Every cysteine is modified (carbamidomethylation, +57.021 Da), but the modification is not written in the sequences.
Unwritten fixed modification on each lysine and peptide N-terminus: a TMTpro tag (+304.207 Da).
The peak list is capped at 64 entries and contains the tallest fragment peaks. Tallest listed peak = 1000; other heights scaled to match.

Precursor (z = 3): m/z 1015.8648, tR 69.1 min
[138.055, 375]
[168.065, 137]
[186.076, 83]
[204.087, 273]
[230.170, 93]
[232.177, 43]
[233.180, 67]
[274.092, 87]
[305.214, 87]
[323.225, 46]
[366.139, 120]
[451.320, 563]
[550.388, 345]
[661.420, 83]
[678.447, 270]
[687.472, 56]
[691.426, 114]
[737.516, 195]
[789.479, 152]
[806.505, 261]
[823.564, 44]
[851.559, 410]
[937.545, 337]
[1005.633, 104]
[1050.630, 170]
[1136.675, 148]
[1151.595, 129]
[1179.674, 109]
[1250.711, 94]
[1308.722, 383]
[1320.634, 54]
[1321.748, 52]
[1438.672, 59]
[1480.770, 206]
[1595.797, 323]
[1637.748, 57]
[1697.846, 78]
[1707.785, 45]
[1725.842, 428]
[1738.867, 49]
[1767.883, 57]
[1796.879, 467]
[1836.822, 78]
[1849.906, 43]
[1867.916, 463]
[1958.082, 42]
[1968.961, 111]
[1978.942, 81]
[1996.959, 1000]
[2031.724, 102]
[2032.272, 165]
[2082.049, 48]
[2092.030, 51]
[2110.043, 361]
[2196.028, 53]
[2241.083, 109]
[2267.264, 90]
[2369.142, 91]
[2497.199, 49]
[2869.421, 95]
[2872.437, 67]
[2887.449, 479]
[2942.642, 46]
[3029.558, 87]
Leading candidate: KNPGMGN[Deamidated]GDDEAAELMQQVK [0.98]
Modifications: deamidation on N7; Error: -0.1 ppm; Intensity explained: 41%; Source protein: Microtubule-associated protein RP/EB family member 1 (Mapre1, Q66HR2); Residues: 182-201
Matched peaks:
[138.055, 375] unassigned
[168.065, 137] unassigned
[186.076, 83] unassigned
[204.087, 273] unassigned
[230.170, 93] unassigned
[232.177, 43] unassigned
[233.180, 67] unassigned
[274.092, 87] unassigned
[305.214, 87] intact tag
[323.225, 46] unassigned
[366.139, 120] unassigned
[451.320, 563] y1+
[550.388, 345] y2+
[661.420, 83] y3-NH3+
[678.447, 270] y3+
[687.472, 56] unassigned
[691.426, 114] unassigned
[737.516, 195] b1+
[789.479, 152] y4-NH3+
[806.505, 261] y4+
[823.564, 44] a2+
[851.559, 410] b2+
[937.545, 337] y5+
[1005.633, 104] b4+
[1050.630, 170] y6+
[1136.675, 148] b5+
[1151.595, 129] unassigned
[1179.674, 109] y7+
[1250.711, 94] y8+
[1308.722, 383] b7+
[1320.634, 54] unassigned
[1321.748, 52] y9+
[1438.672, 59] unassigned
[1480.770, 206] b9+
[1595.797, 323] b10+
[1637.748, 57] unassigned
[1697.846, 78] unassigned
[1707.785, 45] unassigned
[1725.842, 428] unassigned
[1738.867, 49] unassigned
[1767.883, 57] unassigned
[1796.879, 467] unassigned
[1836.822, 78] unassigned
[1849.906, 43] unassigned
[1867.916, 463] unassigned
[1958.082, 42] unassigned
[1968.961, 111] unassigned
[1978.942, 81] b14-NH3+
[1996.959, 1000] unassigned
[2031.724, 102] unassigned
[2032.272, 165] unassigned
[2082.049, 48] unassigned
[2092.030, 51] b15-NH3+
[2110.043, 361] unassigned
[2196.028, 53] unassigned
[2241.083, 109] unassigned
[2267.264, 90] unassigned
[2369.142, 91] unassigned
[2497.199, 49] unassigned
[2869.421, 95] unassigned
[2872.437, 67] unassigned
[2887.449, 479] unassigned
[2942.642, 46] unassigned
[3029.558, 87] unassigned

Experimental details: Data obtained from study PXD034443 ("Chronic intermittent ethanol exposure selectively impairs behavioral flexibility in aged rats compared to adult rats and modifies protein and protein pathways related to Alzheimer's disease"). The sample is from Rattus norvegicus. Conditions of this sample: material: hippocampus; time: aged (70 weeks old at start); tmt mix: ethanol gavage and water gavage rats; fraction: 22. Peptides were generated by digestion with trypsin. Recorded on Q Exactive HF.